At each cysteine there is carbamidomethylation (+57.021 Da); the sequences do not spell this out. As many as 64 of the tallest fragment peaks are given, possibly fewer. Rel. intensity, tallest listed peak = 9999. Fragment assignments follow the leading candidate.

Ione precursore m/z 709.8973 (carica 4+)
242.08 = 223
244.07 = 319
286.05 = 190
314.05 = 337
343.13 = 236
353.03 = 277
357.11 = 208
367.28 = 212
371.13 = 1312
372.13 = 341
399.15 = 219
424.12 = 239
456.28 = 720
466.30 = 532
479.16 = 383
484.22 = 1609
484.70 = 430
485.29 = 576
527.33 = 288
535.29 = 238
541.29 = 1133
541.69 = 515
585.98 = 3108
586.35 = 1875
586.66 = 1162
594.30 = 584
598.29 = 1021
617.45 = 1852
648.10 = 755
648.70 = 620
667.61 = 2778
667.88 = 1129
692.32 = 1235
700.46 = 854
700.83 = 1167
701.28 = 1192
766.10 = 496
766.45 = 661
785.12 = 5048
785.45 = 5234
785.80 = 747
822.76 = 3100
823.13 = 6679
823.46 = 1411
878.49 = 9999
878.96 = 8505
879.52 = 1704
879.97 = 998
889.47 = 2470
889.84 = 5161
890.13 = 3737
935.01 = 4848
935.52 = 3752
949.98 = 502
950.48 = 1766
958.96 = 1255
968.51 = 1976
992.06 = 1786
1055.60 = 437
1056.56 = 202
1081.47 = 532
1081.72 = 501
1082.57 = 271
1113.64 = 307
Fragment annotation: 878.49 [y16 2+], 823.13 [y23 3+], 785.45 [y22 3+], 889.84 [y25 3+], 935.01 [y17 2+], 585.98 [y16 3+], 968.51 [b10], 992.06 [y18 2+], 950.48 [b10-H2O], 484.22 [b5], 823.46 [b17-H2O 2+], 371.13 [b4], 541.29 [b6], 456.28 [a5], 594.30 [b7-H2O], 466.30 [b5-H2O], 1081.47 [b11], 1055.60 [y19 2+], 372.13 [b4 13C], 242.08 [b3]
What it could be:
- AVAELGADQILPEATLAAIREHHVAIK: fairly high
Modifications: none; Chemical formula: C126H210N36O38; Calculated monoisotopic mass: 2835.5607 Da; Mass error: -0.2 ppm; Share of listed intensity explained: 48%; Order taken from the database: A1-V2, A7-D8, P12-K27

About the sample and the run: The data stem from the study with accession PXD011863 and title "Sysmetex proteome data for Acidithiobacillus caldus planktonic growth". Taxonomy: Acidithiobacillus caldus. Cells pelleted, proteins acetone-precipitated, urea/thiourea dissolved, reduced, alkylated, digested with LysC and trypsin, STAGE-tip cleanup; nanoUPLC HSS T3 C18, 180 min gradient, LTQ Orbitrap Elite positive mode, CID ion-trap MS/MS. Recorded for this sample: material: planktonic cells. Proteolytic enzyme: trypsin. The spectra were recorded on LTQ Orbitrap Elite. Expect fragment mass errors of up to 0.5 m/z.